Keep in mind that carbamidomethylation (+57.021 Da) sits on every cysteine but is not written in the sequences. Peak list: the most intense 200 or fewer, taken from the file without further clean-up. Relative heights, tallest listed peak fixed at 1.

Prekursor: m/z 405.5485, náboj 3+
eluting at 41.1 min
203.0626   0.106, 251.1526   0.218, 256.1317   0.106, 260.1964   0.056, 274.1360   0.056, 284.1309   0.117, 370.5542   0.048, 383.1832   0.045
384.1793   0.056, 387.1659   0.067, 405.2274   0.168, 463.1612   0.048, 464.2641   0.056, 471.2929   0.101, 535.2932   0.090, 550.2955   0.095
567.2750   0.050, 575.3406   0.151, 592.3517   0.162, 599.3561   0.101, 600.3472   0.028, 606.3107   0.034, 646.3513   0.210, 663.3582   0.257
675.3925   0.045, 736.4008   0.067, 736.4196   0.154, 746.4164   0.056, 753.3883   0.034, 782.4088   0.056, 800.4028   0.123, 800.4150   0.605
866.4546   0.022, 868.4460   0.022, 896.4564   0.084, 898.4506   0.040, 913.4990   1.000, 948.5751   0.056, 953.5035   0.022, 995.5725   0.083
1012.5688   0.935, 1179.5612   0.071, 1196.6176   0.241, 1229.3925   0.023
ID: DSVIHQAGM(ox)LK
Match confidence: 0.99
Precursor error: +9.2 ppm | Bond coverage: 7 of 10 | Stretches of unproven order: A7-M9, L10-K11
Annotation:
260.20 y2
535.29 y5
663.36 y6
800.40 y7
913.50 y8
1012.57 y9
550.30 y10 2+
203.06 b2
471.29 y5-CH4SO
599.36 y6-CH4SO
896.46 y8-NH3
274.14 a3
251.15 internal IH

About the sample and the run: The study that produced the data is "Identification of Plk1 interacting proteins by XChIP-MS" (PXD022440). Sample from Xenopus laevis. The study asks which chromatin-bound and nuclear proteins interact with Polo-like kinase 1 during unperturbed DNA replication in Xenopus egg extracts. Sperm nuclei replicated in extract for 15 or 60 minutes were cross-linked, their chromatin was sheared, and it was immunoprecipitated with anti-Plk1 or pre-immune control serum before shotgun proteomics. Sample details: material: chromatin immunoprecipitate from sperm nuclei replicated in egg extract; extract: formaldehyde cross-linked chromatin immunoprecipitation, in-gel tryptic digest. Proteins were cut into peptides with trypsin. The instrument used was TripleTOF 4600.